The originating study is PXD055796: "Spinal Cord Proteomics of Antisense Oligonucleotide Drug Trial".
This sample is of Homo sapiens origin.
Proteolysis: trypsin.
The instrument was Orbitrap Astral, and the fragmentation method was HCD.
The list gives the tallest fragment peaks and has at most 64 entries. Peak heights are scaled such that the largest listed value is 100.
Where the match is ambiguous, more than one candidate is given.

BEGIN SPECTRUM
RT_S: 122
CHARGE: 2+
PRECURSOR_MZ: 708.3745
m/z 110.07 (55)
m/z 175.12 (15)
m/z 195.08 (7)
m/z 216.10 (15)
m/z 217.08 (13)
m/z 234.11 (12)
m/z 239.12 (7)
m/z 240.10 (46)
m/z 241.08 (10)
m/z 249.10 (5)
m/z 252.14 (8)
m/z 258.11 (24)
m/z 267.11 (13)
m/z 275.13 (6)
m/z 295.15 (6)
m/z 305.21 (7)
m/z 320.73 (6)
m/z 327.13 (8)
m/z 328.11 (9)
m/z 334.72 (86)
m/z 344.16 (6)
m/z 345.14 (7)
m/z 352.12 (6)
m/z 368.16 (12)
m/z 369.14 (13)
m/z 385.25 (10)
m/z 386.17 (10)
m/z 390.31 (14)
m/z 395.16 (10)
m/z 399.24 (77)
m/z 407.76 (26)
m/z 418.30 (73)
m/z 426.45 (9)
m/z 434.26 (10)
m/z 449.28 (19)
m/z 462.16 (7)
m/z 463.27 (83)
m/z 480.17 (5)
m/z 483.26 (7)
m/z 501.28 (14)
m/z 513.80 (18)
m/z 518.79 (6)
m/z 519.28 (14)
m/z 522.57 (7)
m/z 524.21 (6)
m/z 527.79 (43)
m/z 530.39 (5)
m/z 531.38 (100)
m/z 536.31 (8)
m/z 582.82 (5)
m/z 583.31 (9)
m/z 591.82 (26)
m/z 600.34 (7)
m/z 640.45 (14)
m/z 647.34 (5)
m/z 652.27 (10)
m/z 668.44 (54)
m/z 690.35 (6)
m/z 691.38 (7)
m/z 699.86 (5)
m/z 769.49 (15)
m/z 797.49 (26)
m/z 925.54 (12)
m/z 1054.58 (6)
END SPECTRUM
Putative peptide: (+304.21)-LIHEQEQQS
Certainty: very strong, 99%
Modifications: a TMTpro tag on the N-terminus; Calculated monoisotopic mass: 1414.7377 Da; Precursor mass error: -2.3 ppm; Explained intensity: 69%; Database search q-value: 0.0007; Measured neutral mass: 1414.734 Da
Fragment matches:
| m/z | ion |
|---|---|
| 110.07 | immonium H |
| 216.10 | y2-18 |
| 217.08 | y2-17 |
| 234.11 | y2 |
| 239.12 | internal HE-28 |
| 240.10 | internal EQ-18 |
| 249.10 | internal HE-18 |
| 258.11 | internal EQ |
| 267.11 | internal HE |
| 305.21 | cleaved tag |
| 344.16 | y3-18 |
| 345.14 | y3-17 |
| 386.17 | internal QEQ |
| 390.31 | a1 |
| 395.16 | internal HEQ |
| 399.24 | b4^2 |
| 418.30 | b1 |
| 463.27 | b5^2 |
| 518.79 | b6-18^2 |
| 519.28 | b6-17^2 |
| 524.21 | internal HEQE |
| 527.79 | b6^2 |
| 531.38 | b2 |
| 582.82 | b7-18^2 |
| 583.31 | b7-17^2 |
| 591.82 | b7^2 |
| 640.45 | a3 |
| 647.34 | b8-17^2 |
| 668.44 | b3 |
| 699.86 | precursor-17^2 |
| 769.49 | a4 |
| 797.49 | b4 |
| 925.54 | b5 |
| 1054.58 | b6 |